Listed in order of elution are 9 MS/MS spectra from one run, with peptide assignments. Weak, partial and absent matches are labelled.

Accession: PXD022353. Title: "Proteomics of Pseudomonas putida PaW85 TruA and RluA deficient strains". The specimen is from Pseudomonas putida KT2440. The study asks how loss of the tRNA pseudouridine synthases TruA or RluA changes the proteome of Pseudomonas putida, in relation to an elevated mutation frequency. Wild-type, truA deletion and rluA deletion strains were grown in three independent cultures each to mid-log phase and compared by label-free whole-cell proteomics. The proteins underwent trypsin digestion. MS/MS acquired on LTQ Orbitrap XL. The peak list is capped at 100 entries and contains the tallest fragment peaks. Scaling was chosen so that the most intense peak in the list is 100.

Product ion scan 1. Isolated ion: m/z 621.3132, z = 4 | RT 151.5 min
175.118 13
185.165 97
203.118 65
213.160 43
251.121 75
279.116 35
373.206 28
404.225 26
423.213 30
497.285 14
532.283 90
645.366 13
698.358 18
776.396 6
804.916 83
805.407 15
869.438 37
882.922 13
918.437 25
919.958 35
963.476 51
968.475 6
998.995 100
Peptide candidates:
* VWHISQGDEEQRIDAAIQQTR with an M+2 precursor: 0.90
Fragment ions:
532.283 y4
423.213 b3
404.225 y3
918.437 b16^2+
882.922 b15^2+
175.118 y1
645.366 y5

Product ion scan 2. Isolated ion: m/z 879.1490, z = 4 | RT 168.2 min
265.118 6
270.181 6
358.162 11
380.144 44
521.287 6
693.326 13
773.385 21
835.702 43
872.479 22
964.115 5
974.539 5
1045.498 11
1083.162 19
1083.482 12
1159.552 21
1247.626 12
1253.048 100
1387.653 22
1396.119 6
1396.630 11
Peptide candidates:
* TYDLEVWVPSQDKYREISSC[Carbamidomethyl]SNC[Carbamidomethyl]GDFQAR with an M+3 precursor: 0.60
* none of these: 0.40
Fragment ions:
1253.048 y21^2+
380.144 b3
835.702 y21^3+
693.326 y6
358.162 int. DLE
265.118 b2
521.287 y4

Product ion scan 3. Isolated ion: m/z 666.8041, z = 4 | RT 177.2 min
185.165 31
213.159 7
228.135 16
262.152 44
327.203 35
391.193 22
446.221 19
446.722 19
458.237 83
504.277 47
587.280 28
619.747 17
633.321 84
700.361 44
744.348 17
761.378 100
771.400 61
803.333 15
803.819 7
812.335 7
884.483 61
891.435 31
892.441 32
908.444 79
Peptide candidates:
* THHWFDNGNETQSSLFQELESR with an M+2 precursor: 0.85
* none of these: 0.15
Fragment ions:
761.378 y6
633.321 y5
908.444 y7
504.277 y4
262.152 y2
391.193 y3
744.348 y6-17
619.747 b10^2+
812.335 b14-18^2+

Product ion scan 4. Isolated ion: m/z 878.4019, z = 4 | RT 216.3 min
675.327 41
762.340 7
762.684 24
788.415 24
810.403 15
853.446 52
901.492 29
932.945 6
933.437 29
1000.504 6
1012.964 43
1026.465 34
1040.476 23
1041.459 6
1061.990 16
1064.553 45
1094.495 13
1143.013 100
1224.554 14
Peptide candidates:
* KVYLFSDPNC[Carbamidomethyl]PYC[Carbamidomethyl]NMFWEQARPWVESGK with an M+2 precursor: 0.85
* none of these: 0.15
Fragment ions:
1143.013 y18^2+
853.446 b7
1064.553 b9
1012.964 y16^2+
810.403 y13^2+
1224.554 b10
1094.495 y17^2+
762.340 y18^3+
932.945 y15^2+

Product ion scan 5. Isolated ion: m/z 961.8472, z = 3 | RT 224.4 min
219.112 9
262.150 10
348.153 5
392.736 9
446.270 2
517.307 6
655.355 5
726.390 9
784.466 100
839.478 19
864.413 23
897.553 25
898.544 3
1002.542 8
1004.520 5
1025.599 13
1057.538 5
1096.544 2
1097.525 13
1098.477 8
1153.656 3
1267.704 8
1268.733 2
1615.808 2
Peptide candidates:
* FHGSLLALYQDEQLNQQLPGLAALSR with an M+1 precursor: 0.90
Fragment ions:
784.466 y8
897.553 y9
839.478 b8
1025.599 y10
262.150 y2
726.390 b7
392.736 y8^2+
1267.704 y12
1002.542 b9
517.307 y5
655.355 b6
1153.656 y11
1615.808 b14
446.270 y4

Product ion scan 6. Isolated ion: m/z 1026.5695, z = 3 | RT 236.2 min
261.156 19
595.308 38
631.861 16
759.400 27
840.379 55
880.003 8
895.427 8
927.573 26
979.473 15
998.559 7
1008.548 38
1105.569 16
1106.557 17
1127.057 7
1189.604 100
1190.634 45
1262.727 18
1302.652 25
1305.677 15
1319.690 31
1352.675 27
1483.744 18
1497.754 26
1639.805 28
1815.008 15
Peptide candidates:
* YFRDEIAPIITPIGLDPTHPFPLLVNK with an M+1 precursor: 0.60
* none of these: 0.40
Fragment ions:
1319.690 b11
927.573 y8
1302.652 b11-17
261.156 y2
1262.727 y11
631.861 y11^2+
1105.569 b9
895.427 b7

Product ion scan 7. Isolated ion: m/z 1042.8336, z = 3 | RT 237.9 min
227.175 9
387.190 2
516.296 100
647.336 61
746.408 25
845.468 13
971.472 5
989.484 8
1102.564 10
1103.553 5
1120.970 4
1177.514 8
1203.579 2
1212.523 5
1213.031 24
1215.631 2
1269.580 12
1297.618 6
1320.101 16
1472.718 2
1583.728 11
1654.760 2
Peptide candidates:
* LILSDSN[Deamidated]SSALLQEAGNDDSSYVVMPMRL: 0.80
* none of these: 0.20
Fragment ions:
516.296 y4
647.336 y5
746.408 y6
845.468 y7
1583.728 y14
1102.564 b11
227.175 b2
989.484 b10
1297.618 y11
971.472 b10-18
1215.631 b12
1654.760 y15

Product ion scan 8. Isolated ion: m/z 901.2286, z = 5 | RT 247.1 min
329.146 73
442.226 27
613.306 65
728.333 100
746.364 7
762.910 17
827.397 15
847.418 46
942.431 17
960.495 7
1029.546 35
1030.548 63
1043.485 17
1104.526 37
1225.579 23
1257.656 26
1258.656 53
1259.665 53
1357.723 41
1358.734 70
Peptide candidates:
* LATQALYQWHMAQHSLNEIEAQFRVDNDFTDVDGAYFR with an M+2 precursor: 0.40
* LATQALYQWHM[Oxidation]AQHSLNEVEAQFRVDNDFTDVDGAYFR: 0.10
* none of these: 0.50
Fragment ions for the first candidate:
728.333 y6
329.146 int. EAQ
613.306 y5
442.226 int. IEAQ
942.431 y8
1043.485 y9
827.397 y7

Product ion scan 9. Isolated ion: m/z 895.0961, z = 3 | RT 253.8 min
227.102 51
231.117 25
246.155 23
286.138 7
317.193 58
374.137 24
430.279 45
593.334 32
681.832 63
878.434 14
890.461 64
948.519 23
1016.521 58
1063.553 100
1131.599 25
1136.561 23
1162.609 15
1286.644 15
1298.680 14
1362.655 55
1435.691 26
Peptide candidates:
* VMLFDEPTSALDPEM[Oxidation]VGEVLDVMK with an M+2 precursor: 0.60
* none of these: 0.40
Fragment ions:
890.461 y8
681.832 y12^2+
1362.655 y12
231.117 b2
374.137 int. PEM[Oxidation]
1136.561 y10
286.138 int. PTS